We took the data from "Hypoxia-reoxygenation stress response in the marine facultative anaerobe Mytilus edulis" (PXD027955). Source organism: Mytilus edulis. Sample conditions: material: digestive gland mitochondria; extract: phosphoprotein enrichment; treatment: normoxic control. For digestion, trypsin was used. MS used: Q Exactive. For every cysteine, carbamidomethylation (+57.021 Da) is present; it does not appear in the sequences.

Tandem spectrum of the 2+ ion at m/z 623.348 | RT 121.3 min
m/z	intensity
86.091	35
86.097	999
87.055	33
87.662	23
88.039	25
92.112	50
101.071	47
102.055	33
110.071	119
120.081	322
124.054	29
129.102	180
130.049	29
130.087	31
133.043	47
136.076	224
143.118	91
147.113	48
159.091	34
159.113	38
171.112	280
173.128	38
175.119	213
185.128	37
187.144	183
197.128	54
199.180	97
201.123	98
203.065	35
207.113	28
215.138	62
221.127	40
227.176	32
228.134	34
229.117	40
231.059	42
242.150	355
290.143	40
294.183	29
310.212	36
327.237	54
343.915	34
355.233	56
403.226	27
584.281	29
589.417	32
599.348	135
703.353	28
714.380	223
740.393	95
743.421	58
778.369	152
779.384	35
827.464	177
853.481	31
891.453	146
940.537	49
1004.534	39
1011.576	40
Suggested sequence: LGALLDM[Oxidation]LIDR (secure)
PTMs: oxidation on M7 | Calculated monoisotopic mass: 1244.6799 Da | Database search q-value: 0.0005 | Protein: CDP-diacylglycerol--inositol 3-phosphatidyltransferase (MEDL_38273, A0A8S3T2G8) | Location: 81-91 | Taxon: Mytilus edulis | Precursor neutral mass: 1244.681 Da | Order not fixed by the main ion series: L1-G2, D6-L8
Fragment matches: 86.097 = immonium L/I, 88.039 = immonium D, 143.118 = a2, 171.112 = b2, 175.119 = y1, 185.128 = internal AL, 201.123 = internal LD-CO, 229.117 = internal LD, 242.150 = b3, 290.143 = y2, 327.237 = a4, 355.233 = b4, 403.226 = y3, 599.348 = y5-CH4SO, 778.369 = y6, 891.453 = y7, 940.537 = y8-CH4SO, 1004.534 = y8, 1011.576 = y9-CH4SO